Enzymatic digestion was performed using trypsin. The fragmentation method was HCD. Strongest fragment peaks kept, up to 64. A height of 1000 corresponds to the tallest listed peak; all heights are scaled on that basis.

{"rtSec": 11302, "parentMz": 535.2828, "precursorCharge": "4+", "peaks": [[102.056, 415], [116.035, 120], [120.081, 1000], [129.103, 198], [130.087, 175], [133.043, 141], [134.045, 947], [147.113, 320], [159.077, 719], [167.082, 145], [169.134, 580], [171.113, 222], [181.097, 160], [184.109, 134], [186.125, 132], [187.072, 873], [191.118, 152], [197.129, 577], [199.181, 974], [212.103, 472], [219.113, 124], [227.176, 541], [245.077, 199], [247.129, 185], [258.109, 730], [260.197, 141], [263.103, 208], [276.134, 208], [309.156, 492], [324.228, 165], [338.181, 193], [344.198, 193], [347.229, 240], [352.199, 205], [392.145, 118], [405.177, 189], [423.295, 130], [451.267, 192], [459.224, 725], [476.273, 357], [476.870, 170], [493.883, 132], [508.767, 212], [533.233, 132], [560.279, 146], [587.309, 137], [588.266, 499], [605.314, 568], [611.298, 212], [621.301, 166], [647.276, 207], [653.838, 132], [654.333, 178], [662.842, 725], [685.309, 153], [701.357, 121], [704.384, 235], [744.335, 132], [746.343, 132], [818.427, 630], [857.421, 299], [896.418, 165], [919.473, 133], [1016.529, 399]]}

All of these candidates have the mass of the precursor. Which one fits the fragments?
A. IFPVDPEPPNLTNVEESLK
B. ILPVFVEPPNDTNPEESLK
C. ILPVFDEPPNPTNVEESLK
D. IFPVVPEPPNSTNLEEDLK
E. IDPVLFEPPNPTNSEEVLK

Option: C; peptide: ILPVFDEPPNPTNVEESLK. Match counts for b and y ions: 8 for A, 9 for B, 14 for C, 2 for D and 8 for E.

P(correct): 0.99
Peak annotations: imm(E) (102.06), imm(F) (120.08), y1-H2O (129.10), y1-NH3 (130.09), y1 (147.11), a2 (199.18), b2 (227.18), y2 (260.20), int PPN (309.16), b3 (324.23), int PVF (344.20), y3 (347.23), int FDE (392.15), b4 (423.30), int PVFD (459.22), y4 (476.27), y9²⁺ (508.77), y5-H2O (587.31), int PVFDE (588.27), y5 (605.31), int PPNPTN (621.30), y12-H2O²⁺ (653.84), y12-NH3²⁺ (654.33), y12²⁺ (662.84), y6 (704.38), y7 (818.43), y8 (919.47), y9 (1016.53)